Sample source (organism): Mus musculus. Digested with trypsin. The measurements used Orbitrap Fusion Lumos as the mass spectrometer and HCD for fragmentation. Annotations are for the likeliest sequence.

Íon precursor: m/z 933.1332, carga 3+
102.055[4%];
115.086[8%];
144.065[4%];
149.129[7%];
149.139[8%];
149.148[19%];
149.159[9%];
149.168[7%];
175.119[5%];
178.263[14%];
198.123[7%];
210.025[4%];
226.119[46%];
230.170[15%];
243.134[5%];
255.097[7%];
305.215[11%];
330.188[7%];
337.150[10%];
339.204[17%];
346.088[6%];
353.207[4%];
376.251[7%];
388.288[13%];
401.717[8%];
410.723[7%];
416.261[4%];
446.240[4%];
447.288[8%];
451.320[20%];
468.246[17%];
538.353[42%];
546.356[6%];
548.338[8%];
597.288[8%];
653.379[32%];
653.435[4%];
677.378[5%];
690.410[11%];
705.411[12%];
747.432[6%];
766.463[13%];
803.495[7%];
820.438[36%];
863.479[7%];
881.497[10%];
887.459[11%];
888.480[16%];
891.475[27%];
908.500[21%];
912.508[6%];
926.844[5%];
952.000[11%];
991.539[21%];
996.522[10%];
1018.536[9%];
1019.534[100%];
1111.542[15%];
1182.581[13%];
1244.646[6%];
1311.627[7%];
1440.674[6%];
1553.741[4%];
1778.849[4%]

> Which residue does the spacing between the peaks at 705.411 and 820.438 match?
The spacing comes out at 115.027. That corresponds to aspartate (D), residue mass 115.027.

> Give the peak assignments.
451.320 y1
538.353 y2
653.379 y3
766.463 y4
881.497 y5
996.522 y6
1111.542 y7
1182.581 y8
1311.627 y9
1440.674 y10
1553.741 y11
1778.849 y13
144.065 b1
705.411 b3
353.207 b3++
820.438 b4
410.723 b4++
891.475 b5
446.240 b5++
1019.534 b6
1244.646 b8
863.479 y5-H2O
255.097 b2-H2O
401.717 b4-H2O++
991.539 a6
198.123 int QP-CO
226.119 int QP
243.134 int LE
339.204 int PQL
346.088 int DDD
468.246 int PQLE
548.338 int K[TMTpro]D
597.288 int PQLEE
677.378 int EK[TMTpro]D
747.432 int K[TMTpro]DAQ
102.055 immonium E
305.215 cleaved tag

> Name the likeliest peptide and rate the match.
[Acetyl]-TEK[TMTpro]DAQPQLEEADDDLDSK[TMTpro]
Confidence: secure, 99%
Competing matches: n/a

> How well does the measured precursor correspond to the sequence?
The theoretical m/z is 933.1339, which gives an error of -0.7 ppm.

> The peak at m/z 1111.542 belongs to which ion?
m/z 1111.542, ion y7, the last 7 residues (DDDLDSK), charge 1+.